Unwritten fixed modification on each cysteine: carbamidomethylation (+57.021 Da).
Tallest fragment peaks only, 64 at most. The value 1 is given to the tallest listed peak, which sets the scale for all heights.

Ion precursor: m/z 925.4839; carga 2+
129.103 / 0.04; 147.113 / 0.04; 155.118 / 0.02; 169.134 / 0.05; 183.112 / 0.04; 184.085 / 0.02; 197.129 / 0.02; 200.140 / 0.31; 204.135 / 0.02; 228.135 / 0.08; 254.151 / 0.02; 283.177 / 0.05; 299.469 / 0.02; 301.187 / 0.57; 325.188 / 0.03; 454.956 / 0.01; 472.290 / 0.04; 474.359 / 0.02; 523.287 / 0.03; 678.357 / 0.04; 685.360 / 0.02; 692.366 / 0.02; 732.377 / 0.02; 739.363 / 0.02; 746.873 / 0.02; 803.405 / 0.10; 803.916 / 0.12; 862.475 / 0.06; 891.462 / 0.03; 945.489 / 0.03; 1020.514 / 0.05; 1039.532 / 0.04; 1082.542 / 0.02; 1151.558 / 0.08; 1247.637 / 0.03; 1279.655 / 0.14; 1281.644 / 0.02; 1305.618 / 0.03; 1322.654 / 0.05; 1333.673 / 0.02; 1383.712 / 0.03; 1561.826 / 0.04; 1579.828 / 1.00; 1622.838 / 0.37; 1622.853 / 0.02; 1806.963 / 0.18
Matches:
  NIPVGSTVHNVEMK(carb)PGK (fairly high)
Mods: carbamylation on K14 | Error: +0.9 ppm | Matched intensity: 48% | Bonds covered: 10 of 16 | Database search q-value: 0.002 | Source protein: Large ribosomal subunit protein uL2 (rplB, A0AA42R262) | Position in protein: 134-150 | Taxon: Enterobacter cloacae | Precursor neutral mass: 1848.953 Da | Order taken from the database: N1-I2, V4-V8, N10-V11
Marked peaks:
- y3, 301.19
- y15, 1622.84
- a2, 200.14
- y15-NH3^2+i, 803.92
- y15-NH3^2, 803.41
- b2, 228.14
- int. PV-CO, 169.13
- y3-H2O, 283.18
- y1-H2O, 129.10
- y4, 472.29
- y1, 147.11
- b12, 1247.64
- b3, 325.19
- y8, 945.49
- y2, 204.14
- y9, 1082.54
- int. PVG, 254.15
- y6, 732.38
- int. PV, 197.13

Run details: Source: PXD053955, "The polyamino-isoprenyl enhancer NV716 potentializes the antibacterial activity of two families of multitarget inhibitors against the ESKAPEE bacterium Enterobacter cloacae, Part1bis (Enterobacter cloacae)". The biological material was derived from Enterobacter cloacae. Sample conditions: strain: ATCC 23355; material: cell lysate; extract: streptavidin enrichment of click-labelled proteins. Enzyme: trypsin. MS/MS acquired on Q Exactive Plus. Charge deconvolution was applied to those fragments whose charge was readable.